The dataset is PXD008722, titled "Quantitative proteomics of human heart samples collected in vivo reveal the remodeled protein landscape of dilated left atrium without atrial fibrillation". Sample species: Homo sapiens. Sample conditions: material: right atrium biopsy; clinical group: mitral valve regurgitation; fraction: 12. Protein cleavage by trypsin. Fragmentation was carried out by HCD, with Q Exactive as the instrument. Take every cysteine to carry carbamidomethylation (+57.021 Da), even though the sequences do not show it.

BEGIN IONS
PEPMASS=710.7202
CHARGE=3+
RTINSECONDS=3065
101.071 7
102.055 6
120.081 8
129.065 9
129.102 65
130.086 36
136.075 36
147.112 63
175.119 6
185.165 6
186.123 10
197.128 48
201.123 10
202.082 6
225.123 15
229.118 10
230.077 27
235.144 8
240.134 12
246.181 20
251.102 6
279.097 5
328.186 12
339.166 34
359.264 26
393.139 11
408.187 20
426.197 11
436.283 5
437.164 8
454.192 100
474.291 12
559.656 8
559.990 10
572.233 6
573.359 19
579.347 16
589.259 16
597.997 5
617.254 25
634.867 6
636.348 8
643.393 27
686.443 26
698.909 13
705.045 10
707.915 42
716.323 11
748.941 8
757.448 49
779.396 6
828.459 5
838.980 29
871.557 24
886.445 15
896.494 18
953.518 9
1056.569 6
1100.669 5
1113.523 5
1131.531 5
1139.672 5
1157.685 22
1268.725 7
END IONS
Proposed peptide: (pyro)-QINDYVEKGTQGKIVDLVK
Confidence: 99%
Modifications: cyclisation to pyroglutamate on the N-terminus
Precursor mass error: +0.9 ppm
Explained intensity: 89%
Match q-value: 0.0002
From protein: Alpha-1-antitrypsin (SERPINA1, P01009)
Protein positions: 180-198
Stretches of unproven order: Q1-I2, G12-K13
Annotated peaks:
147.112	y1
246.181	y2
359.264	y3
474.291	y4
573.359	y5
686.443	y6
871.557	y8
436.283	y8^2
1100.669	y10
1157.685	y11
579.347	y11^2
643.393	y12^2
707.915	y13^2
757.448	y14^2
838.980	y15^2
896.494	y16^2
597.997	y16^3
953.518	y17^2
225.123	b2
339.166	b3
454.192	b4
617.254	b5
716.323	b6
1131.531	b10
779.396	b14^2
886.445	b16^2
129.102	y1-18
130.086	y1-17
1139.672	y11-18
698.909	y13-18^2
748.941	y14-17^2
437.164	b4-17
1113.523	b10-18
197.128	a2
426.197	a4
589.259	a5
705.045	precursor-17^3
186.123	internal KG
201.123	internal VE-28
202.082	internal ND-28
229.118	internal VE
230.077	internal ND
251.102	internal DY-28
279.097	internal DY
328.186	internal IVD
393.139	internal NDY
101.071	imm(Q)
102.055	imm(E)
136.075	imm(Y)